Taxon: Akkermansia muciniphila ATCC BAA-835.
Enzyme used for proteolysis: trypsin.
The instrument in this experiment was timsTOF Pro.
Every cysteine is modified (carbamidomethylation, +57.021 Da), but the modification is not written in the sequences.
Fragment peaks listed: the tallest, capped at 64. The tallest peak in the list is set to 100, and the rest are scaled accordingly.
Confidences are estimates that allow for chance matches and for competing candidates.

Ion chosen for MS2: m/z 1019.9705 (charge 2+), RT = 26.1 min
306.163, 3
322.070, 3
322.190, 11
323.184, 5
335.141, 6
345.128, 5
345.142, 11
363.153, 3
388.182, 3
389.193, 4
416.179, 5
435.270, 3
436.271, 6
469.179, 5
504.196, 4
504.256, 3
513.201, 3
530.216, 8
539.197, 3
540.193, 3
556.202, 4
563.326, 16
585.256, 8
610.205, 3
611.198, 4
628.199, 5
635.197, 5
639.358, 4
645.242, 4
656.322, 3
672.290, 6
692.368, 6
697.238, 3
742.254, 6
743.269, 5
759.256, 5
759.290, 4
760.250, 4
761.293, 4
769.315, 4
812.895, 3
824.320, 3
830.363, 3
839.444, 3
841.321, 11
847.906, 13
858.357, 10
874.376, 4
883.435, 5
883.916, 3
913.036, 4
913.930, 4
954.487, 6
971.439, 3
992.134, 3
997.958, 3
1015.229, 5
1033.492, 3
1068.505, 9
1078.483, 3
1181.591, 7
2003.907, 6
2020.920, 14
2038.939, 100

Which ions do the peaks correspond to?
322.190 -> y2 | 345.142 -> b4 | 388.182 -> a5 | 416.179 -> b5 | 435.270 -> y3 | 513.201 -> b6-NH3 | 530.216 -> b6 | 563.326 -> y4 | 645.242 -> b7 | 692.368 -> y5 | 742.254 -> b8-NH3 | 759.290 -> b8 | 830.363 -> a9 | 839.444 -> y6 | 841.321 -> b9-NH3 | 847.906 -> y14^2 | 858.357 -> b9 | 883.435 -> y15^2 | 971.439 -> b10 | 1068.505 -> y8 | 1181.591 -> y9 | 2038.939 -> parent

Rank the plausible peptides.
DASAANDNVIDNFEQIFR - high

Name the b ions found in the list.
b4, b5, b6, b7, b8, b9 and b10.

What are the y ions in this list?
y2, y3, y4, y5, y6, y8, y9, y14 and y15.

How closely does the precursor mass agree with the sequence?
From the calculated m/z, 1019.9769, an error of -6.3 ppm follows.

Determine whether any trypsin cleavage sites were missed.
The peptide contains none.